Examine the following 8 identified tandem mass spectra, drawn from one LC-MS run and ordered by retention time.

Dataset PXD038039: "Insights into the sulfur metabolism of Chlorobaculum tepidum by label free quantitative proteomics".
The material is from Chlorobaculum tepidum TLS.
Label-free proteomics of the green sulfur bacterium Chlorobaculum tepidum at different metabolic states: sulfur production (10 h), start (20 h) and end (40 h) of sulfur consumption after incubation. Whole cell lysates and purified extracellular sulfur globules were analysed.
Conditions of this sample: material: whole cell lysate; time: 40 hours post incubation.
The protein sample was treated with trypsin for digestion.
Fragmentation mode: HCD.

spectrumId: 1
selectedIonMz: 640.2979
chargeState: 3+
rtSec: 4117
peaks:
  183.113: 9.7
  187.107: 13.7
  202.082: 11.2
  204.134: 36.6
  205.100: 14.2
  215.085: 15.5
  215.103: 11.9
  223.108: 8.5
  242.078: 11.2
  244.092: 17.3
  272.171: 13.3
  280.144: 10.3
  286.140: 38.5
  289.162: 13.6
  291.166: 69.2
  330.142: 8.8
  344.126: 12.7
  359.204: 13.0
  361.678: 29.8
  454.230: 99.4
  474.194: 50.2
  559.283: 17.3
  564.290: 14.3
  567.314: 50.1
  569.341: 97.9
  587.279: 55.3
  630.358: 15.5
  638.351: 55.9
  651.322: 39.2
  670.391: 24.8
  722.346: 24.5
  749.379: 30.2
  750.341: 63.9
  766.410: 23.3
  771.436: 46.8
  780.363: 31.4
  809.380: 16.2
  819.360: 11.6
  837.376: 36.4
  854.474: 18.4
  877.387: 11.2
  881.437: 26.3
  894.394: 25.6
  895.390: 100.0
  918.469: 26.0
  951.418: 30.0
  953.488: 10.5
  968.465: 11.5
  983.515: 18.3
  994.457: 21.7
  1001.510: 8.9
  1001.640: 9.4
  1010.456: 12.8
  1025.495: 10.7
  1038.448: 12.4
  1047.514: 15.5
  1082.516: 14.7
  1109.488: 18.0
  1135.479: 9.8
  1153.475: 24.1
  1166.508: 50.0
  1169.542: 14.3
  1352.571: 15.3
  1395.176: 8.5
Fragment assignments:
204.134 → y2
291.166 → y3
454.230 → y4
567.314 → y5
638.351 → y6
766.410 → y7
881.437 → y8
968.465 → y9
1025.495 → y10
1082.516 → y11
1169.542 → y12
474.194 → b4
587.279 → b5
750.341 → b6
837.376 → b7
894.394 → b8
951.418 → b9
1038.448 → b10
1153.475 → b11
1352.571 → b13
187.107 → y2-NH3
749.379 → y7-NH3
819.360 → b7-H2O
559.283 → a5
722.346 → a6
809.380 → a7
1010.456 → a10
202.082 → internal SGG
244.092 → internal DQ
Top candidate: SDRDIYSGGSDQAIYSGK (secure)
Calculated monoisotopic mass: 1917.8704 Da; Matched intensity: 52%; Bonds covered: 13 of 17; Source protein: LPS-assembly protein LptD central domain-containing protein (CT0523, Q8KF09); Taxon: Chlorobaculum tepidum

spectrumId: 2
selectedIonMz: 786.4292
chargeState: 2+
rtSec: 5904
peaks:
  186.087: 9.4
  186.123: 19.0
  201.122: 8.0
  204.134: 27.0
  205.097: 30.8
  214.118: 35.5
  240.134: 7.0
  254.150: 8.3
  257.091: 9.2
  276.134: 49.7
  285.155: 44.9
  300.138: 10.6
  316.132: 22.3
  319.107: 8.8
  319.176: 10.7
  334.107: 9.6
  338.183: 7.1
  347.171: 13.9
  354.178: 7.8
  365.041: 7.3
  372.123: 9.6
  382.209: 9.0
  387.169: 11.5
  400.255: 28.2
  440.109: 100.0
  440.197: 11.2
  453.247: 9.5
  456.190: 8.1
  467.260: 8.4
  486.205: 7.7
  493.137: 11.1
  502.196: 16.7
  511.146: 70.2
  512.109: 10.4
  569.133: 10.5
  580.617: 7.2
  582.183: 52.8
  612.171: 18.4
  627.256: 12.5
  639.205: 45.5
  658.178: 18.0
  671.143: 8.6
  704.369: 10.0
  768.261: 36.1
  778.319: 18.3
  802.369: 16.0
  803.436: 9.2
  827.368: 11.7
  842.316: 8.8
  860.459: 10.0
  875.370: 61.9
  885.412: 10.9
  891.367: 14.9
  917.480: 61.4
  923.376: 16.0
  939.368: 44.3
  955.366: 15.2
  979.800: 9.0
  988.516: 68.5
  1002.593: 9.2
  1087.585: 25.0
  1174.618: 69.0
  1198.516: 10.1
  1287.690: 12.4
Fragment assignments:
704.369 → y7
803.436 → y8
860.459 → y9
917.480 → y10
988.516 → y11
1087.585 → y12
1174.618 → y13
1287.690 → y14
214.118 → b2
285.155 → b3
467.260 → b5-H2O
186.123 → a2
186.087 → internal AGG
Top candidate: VNAISVAGGVSANSGLR (secure)
Calculated monoisotopic mass: 1570.8427 Da; Matched intensity: 28%; Bonds covered: 9 of 16; Source protein: tRNA N6-adenosine threonylcarbamoyltransferase (tsaD, Q8KGA4); Taxon: Chlorobaculum tepidum
Further peaks fit a co-eluting peptide: ADM(+15.99)PAMPPGGM(+15.99)GGGMY, charge 2, m/z 786.30; its peaks: b3 334.107, b5 502.196, y9 842.316, y10 939.368

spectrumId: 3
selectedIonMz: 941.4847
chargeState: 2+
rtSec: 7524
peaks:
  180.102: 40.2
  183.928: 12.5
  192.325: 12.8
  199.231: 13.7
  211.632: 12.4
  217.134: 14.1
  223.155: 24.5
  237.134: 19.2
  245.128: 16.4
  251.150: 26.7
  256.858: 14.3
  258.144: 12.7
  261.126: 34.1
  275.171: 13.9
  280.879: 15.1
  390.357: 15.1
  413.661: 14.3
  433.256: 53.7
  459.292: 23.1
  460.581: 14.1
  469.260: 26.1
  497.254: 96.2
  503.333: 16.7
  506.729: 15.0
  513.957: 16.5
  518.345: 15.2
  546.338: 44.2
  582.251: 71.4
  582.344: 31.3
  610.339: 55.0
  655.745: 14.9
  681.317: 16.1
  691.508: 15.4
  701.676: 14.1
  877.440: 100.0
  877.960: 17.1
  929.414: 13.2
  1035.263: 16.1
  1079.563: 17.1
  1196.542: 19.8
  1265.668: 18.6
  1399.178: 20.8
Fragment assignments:
275.171 → y2
459.292 → y4
1079.563 → y10
1265.668 → y12
261.126 → b2
258.144 → y2-NH3
Top candidate: LM(+15.99)EGAVSVSYAAVELAQK (probable)
Calculated monoisotopic mass: 1880.9554 Da; Matched intensity: 11%; Bonds covered: 5 of 17; Source protein: Glutamyl-tRNA reductase (hemA, Q93ST4); Taxon: Chlorobaculum tepidum

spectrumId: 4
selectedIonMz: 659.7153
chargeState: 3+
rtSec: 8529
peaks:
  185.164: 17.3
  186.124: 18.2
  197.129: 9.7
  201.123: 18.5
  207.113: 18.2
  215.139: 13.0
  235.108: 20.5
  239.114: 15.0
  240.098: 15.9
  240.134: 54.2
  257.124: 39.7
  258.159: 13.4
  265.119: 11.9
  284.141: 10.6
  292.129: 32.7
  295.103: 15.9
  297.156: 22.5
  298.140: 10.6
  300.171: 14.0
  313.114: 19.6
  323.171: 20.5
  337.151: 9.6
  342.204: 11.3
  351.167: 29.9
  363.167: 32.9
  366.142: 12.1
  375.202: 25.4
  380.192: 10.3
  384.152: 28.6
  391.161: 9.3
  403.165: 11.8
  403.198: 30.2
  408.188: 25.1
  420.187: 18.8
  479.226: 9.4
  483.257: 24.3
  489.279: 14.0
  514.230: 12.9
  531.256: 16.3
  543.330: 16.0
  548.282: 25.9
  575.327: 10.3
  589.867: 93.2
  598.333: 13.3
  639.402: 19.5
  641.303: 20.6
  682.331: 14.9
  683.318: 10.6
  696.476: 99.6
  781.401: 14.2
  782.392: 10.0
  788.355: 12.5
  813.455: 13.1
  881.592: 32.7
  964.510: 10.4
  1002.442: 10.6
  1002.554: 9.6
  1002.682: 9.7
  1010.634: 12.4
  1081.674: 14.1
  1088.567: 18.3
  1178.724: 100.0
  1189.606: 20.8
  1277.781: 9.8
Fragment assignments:
696.476 → y6
881.592 → y8
1010.634 → y9
1081.674 → y10
1178.724 → y11
589.867 → y11(2+)
1277.781 → y12
639.402 → y12(2+)
313.114 → b3-NH3
384.152 → b4-NH3
682.331 → b6-H2O
683.318 → b6-NH3
781.401 → b7-H2O
298.140 → internal PAE
483.257 → internal PAEGK
Top candidate: QNSALWVPAEGKPVLLVR (probable)
Calculated monoisotopic mass: 1976.1207 Da; Matched intensity: 37%; Bonds covered: 6 of 17; Source protein: Peptidase, M24 family protein (CT2145, Q8KAL1); Taxon: Chlorobaculum tepidum

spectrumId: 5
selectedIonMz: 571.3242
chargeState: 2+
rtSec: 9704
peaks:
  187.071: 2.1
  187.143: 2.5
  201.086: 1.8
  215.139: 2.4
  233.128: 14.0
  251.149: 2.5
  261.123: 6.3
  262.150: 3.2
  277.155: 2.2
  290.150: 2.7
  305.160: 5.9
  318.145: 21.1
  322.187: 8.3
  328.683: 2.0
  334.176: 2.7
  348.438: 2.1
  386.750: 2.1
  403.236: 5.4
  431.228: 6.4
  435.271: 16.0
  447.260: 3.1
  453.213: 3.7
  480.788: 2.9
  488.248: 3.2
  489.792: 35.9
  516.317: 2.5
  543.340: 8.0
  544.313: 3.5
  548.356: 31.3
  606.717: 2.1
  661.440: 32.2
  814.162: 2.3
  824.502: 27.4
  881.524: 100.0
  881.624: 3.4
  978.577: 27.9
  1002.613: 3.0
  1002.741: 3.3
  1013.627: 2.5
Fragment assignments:
322.187 → y2
435.271 → y3
548.356 → y4
661.440 → y5
824.502 → y6
881.524 → y7
978.577 → y8
489.792 → y8(2+)
261.123 → b2
318.145 → b3
305.160 → y2-NH3
233.128 → a2
290.150 → a3
277.155 → internal YL
334.176 → internal GYL
431.228 → internal PGYL
447.260 → internal GYLL
544.313 → internal PGYLL
Top candidate: YPGYLLLFR (secure)
Calculated monoisotopic mass: 1140.6332 Da; Matched intensity: 85%; Bonds covered: 7 of 8; Source protein: DNA mismatch repair protein MutS (mutS, Q8KCC0); Taxon: Chlorobaculum tepidum

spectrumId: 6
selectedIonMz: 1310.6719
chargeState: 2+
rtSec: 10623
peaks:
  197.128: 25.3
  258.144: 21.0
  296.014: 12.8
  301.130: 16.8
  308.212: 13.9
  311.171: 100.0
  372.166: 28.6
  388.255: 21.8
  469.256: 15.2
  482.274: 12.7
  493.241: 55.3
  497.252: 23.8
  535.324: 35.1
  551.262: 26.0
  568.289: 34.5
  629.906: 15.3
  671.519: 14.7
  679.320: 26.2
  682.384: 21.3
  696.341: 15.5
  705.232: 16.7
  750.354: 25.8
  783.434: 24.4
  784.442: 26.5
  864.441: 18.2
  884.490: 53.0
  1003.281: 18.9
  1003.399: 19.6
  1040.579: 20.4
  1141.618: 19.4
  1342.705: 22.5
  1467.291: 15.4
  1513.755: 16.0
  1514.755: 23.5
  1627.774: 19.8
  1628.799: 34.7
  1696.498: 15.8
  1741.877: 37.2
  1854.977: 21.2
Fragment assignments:
388.255 → y3
535.324 → y4
682.384 → y5
783.434 → y6
884.490 → y7
1040.579 → y9
1141.618 → y10
1513.755 → y14
1627.774 → y15
696.341 → b7
258.144 → y2-NH3
493.241 → b6-NH3
679.320 → b7-NH3
750.354 → b8-NH3
311.171 → internal PVN
372.166 → internal NWA
497.252 → internal PVNW
568.289 → internal PVNWA
1514.755 → y14 isotope
Top candidate: GAAPVNWAIINGDAETGVTTFFLQK (probable)
Calculated monoisotopic mass: 2619.3333 Da; Matched intensity: 59%; Bonds covered: 10 of 24; Source protein: Methionyl-tRNA formyltransferase (fmt, Q8KCG8); Taxon: Chlorobaculum tepidum

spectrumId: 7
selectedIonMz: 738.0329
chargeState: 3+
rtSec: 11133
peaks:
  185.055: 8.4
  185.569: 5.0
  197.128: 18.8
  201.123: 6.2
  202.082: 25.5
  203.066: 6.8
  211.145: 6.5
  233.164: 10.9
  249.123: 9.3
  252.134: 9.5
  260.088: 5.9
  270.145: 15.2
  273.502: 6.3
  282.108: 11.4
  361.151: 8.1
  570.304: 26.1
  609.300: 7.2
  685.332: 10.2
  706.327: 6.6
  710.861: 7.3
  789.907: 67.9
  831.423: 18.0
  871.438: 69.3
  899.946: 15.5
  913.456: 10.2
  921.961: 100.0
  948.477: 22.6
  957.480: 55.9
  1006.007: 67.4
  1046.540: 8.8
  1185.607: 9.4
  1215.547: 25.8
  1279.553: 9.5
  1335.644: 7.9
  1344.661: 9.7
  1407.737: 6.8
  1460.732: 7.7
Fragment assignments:
570.304 → y4
685.332 → y5
789.907 → y13(2+)
871.438 → y14(2+)
921.961 → y15(2+)
957.480 → y16(2+)
1006.007 → y17(2+)
202.082 → b2
1185.607 → y9-NH3
1460.732 → y12-NH3
913.456 → y15-NH3(2+)
948.477 → y16-H2O(2+)
185.055 → b2-NH3
282.108 → b3-NH3
249.123 → internal FT
252.134 → internal PAT-H2O
270.145 → internal PAT
Top candidate: SNPATYTGAFTFIRDFFTR (probable)
Calculated monoisotopic mass: 2211.0749 Da; Matched intensity: 73%; Bonds covered: 7 of 18; Source protein: UvrABC system protein A (uvrA1, Q8KBU3); Taxon: Chlorobaculum tepidum

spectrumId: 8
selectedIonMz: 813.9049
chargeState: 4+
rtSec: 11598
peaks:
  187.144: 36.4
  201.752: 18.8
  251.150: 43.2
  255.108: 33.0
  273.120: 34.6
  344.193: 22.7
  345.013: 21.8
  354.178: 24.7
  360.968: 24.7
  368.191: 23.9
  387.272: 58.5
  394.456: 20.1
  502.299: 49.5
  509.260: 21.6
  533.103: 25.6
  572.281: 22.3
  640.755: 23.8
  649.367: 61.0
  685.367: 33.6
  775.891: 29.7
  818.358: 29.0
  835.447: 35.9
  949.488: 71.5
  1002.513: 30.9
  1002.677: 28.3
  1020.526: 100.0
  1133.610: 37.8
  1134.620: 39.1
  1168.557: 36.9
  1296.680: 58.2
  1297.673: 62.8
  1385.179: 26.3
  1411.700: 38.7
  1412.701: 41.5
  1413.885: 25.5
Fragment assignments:
387.272 → y3
502.299 → y4
649.367 → y5
835.447 → y6
949.488 → y7
1020.526 → y8
1133.610 → y9
1296.680 → y10
1411.700 → y11
1002.513 → y8-H2O
354.178 → b4-H2O
251.150 → internal LH
255.108 → internal GNT-H2O
273.120 → internal GNT
1134.620 → y9 isotope
1297.673 → y10 isotope
1412.701 → y11 isotope
Top candidate: VGNTIASYLHLYWGEHDYLANWFDVLR (probable)
Calculated monoisotopic mass: 3251.5829 Da; Matched intensity: 64%; Bonds covered: 9 of 26; Source protein: Cobyrinate a,c-diamide synthase (cbiA-1, Q8KDW5); Taxon: Chlorobaculum tepidum